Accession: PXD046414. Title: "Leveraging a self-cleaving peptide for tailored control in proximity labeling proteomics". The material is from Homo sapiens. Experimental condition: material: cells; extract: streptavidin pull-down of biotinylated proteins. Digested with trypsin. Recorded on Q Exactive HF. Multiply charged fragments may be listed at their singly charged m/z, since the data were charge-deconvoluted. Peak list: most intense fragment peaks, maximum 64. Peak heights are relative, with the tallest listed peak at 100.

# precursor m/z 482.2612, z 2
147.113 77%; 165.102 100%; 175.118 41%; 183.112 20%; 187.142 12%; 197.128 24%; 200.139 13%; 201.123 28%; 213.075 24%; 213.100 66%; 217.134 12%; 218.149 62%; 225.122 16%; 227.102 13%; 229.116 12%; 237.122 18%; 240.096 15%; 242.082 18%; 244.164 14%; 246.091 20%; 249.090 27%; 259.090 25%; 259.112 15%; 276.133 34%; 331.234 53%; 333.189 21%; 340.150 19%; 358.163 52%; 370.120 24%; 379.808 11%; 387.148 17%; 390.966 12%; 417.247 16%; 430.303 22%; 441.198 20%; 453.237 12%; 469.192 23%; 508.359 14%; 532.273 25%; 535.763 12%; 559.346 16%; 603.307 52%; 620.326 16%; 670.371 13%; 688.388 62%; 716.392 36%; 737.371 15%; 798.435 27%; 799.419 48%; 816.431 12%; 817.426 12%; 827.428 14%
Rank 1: FQEEVLAK
Chance of being right: 99%
Also possible: n/a
Calculated monoisotopic mass: 962.5073 Da; Precursor error: +0.6 ppm; Cleavages seen: 6 of 7; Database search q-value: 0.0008; Order not fixed by the main ion series: F1-Q2
Peak assignments:
y1: 147.11
y2-H2O: 200.14
y2-NH3: 201.12
y2: 218.15
b2: 276.13
y3: 331.23
internal EEV-H2O: 340.15
internal EEV: 358.16
internal QEE: 387.15
y4: 430.30
y5: 559.35
y6-H2O: 670.37
y6: 688.39
y7-H2O: 798.44
y7-NH3: 799.42